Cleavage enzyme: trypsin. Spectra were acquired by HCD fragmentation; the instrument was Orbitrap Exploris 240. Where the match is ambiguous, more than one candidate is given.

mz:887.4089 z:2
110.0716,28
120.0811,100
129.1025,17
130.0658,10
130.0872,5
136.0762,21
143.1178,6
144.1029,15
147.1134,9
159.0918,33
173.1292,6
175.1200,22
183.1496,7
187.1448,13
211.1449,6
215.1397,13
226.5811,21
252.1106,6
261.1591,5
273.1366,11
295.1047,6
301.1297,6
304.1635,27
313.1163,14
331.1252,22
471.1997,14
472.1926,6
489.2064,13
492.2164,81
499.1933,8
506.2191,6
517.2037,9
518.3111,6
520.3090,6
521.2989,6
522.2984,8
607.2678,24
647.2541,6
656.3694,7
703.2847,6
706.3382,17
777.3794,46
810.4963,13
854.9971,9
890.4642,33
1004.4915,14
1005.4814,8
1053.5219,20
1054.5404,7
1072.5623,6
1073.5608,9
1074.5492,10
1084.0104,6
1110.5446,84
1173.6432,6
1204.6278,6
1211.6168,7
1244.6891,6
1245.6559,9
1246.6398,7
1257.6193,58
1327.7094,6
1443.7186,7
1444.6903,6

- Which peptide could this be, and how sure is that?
  ESNWFGYIAVTSDER, 99%

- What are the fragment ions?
  120.0811 (Imm-F) | 136.0762 (Imm-Y) | 159.0918 (Imm-W) | 175.1200 (y1) | 273.1366 (int. NW-CO) | 301.1297 (int. NW) | 304.1635 (y2) | 313.1163 (b3-H2O) | 331.1252 (b3) | 499.1933 (b4-H2O) | 506.2191 (y4) | 517.2037 (b4) | 607.2678 (y5) | 647.2541 (b5-NH3) | 703.2847 (b6-H2O) | 706.3382 (y6) | 777.3794 (y7) | 890.4642 (y8) | 1053.5219 (y9) | 1110.5446 (y10) | 1257.6193 (y11) | 1443.7186 (y12)

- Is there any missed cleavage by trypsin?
  No missed cleavages.

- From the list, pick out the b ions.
  b3 and b4.

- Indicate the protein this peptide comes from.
  Phospholipase A1-IIdelta (At2g42690, Q9SJI7), residues 108 to 122 (shared; other genes: 1).

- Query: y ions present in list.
  y1, y2, y4, y5, y6, y7, y8, y9, y10, y11 and y12.